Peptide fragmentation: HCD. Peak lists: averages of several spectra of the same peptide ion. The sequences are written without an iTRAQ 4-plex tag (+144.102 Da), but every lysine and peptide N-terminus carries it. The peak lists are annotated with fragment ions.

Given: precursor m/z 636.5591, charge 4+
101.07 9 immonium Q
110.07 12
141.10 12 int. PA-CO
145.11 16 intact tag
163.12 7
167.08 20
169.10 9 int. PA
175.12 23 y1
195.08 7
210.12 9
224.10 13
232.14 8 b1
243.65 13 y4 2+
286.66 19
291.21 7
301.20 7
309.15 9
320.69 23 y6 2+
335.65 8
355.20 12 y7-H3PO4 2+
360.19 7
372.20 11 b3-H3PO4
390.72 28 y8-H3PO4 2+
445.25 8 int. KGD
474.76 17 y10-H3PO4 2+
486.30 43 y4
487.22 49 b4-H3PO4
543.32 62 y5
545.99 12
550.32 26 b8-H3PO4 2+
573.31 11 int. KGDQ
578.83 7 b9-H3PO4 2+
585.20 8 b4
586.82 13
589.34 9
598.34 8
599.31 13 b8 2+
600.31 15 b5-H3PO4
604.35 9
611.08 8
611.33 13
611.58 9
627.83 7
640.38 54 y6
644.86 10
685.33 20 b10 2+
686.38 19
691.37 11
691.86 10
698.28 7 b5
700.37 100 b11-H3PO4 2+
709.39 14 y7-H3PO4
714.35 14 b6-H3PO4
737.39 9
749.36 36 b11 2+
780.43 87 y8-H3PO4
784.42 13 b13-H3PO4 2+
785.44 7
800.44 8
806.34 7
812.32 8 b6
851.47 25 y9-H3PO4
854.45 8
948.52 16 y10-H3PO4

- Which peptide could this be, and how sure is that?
  SAS[+79.9663]DINLKGDQPAAS[+79.9663]PGPTLR
Confidence in the match: 0.95
Next best: S[+79.9663]ASDINLKGDQPAAS[+79.9663]PGPTLR, 0.05